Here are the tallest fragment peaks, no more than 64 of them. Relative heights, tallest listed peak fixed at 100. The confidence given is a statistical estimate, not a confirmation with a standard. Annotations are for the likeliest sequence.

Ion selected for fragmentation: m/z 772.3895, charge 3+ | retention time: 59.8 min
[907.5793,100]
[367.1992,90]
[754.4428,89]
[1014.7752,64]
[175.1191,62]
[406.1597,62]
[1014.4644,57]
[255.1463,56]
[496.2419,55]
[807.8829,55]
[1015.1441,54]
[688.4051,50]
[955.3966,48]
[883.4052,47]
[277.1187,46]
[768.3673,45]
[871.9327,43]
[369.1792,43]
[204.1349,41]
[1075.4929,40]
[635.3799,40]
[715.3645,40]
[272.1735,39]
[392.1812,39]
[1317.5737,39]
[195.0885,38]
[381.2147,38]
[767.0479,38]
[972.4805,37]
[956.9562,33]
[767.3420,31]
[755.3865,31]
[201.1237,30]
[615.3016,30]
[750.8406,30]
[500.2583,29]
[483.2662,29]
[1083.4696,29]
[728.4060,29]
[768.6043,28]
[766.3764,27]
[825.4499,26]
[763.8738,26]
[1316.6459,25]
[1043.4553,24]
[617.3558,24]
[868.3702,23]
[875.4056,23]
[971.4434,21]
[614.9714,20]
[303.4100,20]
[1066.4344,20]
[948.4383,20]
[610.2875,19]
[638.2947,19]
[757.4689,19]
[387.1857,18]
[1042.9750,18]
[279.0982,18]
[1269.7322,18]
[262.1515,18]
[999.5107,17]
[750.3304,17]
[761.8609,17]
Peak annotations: 175.1191 [y1 +R], 262.1515 [y2 +S], 617.3558 [y5 +EII], 688.4051 [y6 +A], 825.4499 [y7 +H], 999.5107 [y8 +C[Propionamide]], 500.2583 [y8²⁺], 807.8829 [y14²⁺], 871.9327 [y15²⁺ +K], 1316.6459 [b13], 766.3764 [precursor-H2O³⁺]
Putative IDs:
- GDSLSLKGETVNDC[Propionamide]HAEIISR - 40%

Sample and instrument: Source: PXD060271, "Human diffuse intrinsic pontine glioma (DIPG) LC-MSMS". Sample: Homo sapiens. Conditions of this sample: material: cells; extract: anti-Flag immunoprecipitation. The peptides result from digestion with trypsin. Mass spectrometer: Q Exactive HF. Fragmentation method: HCD.